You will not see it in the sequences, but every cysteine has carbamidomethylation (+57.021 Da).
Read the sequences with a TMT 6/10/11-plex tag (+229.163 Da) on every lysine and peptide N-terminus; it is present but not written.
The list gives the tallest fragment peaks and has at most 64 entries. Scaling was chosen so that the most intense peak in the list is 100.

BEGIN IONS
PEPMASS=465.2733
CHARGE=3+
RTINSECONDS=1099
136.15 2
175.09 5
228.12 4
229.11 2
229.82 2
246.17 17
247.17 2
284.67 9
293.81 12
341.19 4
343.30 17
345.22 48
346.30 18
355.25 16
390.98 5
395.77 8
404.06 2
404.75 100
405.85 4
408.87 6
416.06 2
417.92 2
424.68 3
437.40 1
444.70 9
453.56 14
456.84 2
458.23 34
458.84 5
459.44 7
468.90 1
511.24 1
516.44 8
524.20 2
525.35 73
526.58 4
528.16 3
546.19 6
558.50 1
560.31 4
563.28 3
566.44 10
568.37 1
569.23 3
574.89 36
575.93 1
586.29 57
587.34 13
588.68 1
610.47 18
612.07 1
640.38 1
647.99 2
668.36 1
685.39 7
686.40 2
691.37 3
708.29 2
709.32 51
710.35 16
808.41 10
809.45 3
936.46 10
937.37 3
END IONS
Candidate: SAGTYVQIVAR
Confidence: 0.99
Molecular formula: C59[13C]4H105N16[15N]O18; Calculated monoisotopic mass: 1392.7928 Da; Precursor error: +3.8 ppm; Bond coverage: 7 of 10; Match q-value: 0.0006; Protein match: Large ribosomal subunit protein uL2 (rplB, P60424); Location: 157-167; Organism: Escherichia coli; Order not shown by the fragments: S1-T4
Peak labels:
- 175.09: y1
- 246.17: y2
- 345.22: y3
- 458.23: y4
- 229.82: y4²⁺
- 586.29: y5
- 293.81: y5²⁺
- 685.39: y6
- 343.30: y6²⁺
- 424.68: y7²⁺
- 546.19: b4
- 709.32: b5
- 355.25: b5²⁺
- 808.41: b6
- 404.75: b6²⁺
- 936.46: b7
- 525.35: b8²⁺
- 574.89: b9²⁺
- 610.47: b10²⁺
- 228.12: y2-H2O
- 691.37: b5-H2O
- 395.77: b6-H2O²⁺
- 516.44: b8-H2O²⁺
- 136.15: immonium Y
- 587.34: y5 M+1
- 686.40: y6 M+1
- 710.35: b5 M+1
- 809.45: b6 M+1
- 937.37: b7 M+1

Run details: Organism of origin: Escherichia coli. Conditions of this sample: strain: DH5-alpha; material: cell lysate digest; medium: LB broth. Peptides were generated by digestion with trypsin. Instrument: Orbitrap Fusion; fragmentation: CID. Fragment masses are of low resolution, good to about 0.5 m/z.